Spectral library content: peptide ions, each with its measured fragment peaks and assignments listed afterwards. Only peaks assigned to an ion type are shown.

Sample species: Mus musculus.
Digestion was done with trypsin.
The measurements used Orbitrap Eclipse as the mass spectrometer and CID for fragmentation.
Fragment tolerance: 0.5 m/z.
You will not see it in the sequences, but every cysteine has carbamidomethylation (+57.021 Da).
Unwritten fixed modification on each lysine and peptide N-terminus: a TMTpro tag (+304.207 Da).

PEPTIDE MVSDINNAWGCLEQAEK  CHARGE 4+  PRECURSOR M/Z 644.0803
326.31	558 [y(3)(2+)]
390.44	839 [y(4)(2+)]
451.37	6553 [y(1)]
452.54	828 [y(1) 13C]
535.37	680 [b(2)]
540.00	2452 [b(7)(2+)]
575.62	10000 [b(8)(2+)]
580.45	4243 [y(2)]
620.01	4617 [y(8)(2+)]
651.38	1093 [y(3)]
659.63	2482 [b(9)-H2O(2+)]
668.38	1355 [b(9)(2+)]
712.87	4429 [y(9)(2+)]
737.43	1417 [b(4)]
738.33	736 [b(4) 13C]
748.71	1914 [y(10)(2+)]
779.56	668 [y(4)]
850.50	1508 [b(5)]
851.66	654 [b(5) 13C]
997.87	1088 [b(15)(2+)]
1149.56	742 [b(8)]
1150.47	537 [b(8) 13C]
Estimated probability: 0.99

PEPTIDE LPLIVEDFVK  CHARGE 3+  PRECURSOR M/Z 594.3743
418.30	358 [b(1)]
421.14	2131 [b(5)(2+)]
451.39	7285 [y(1)]
452.58	1177 [y(1) 13C]
462.50	1124 [y(5)-H2O(2+)]
471.41	287 [y(5)(2+)]
485.61	1270 [b(6)(2+)]
511.91	4053 [y(6)-H2O(2+)]
542.76	867 [b(7)(2+)]
550.48	2983 [y(2)]
551.68	828 [y(2) 13C]
616.67	5063 [b(8)(2+)]
628.53	306 [b(3)]
657.14	287 [b(9)-H2O(2+)]
666.19	10000 [b(9)(2+)]
697.50	378 [y(3)]
698.54	134 [y(3) 13C]
741.59	1177 [b(4)]
742.52	504 [b(4) 13C]
840.56	414 [b(5)]
923.47	289 [y(5)-H2O]
924.52	133 [y(5)-H2O 13C]
1084.63	454 [b(7)]
1085.67	331 [b(7) 13C]
Estimated probability: 0.99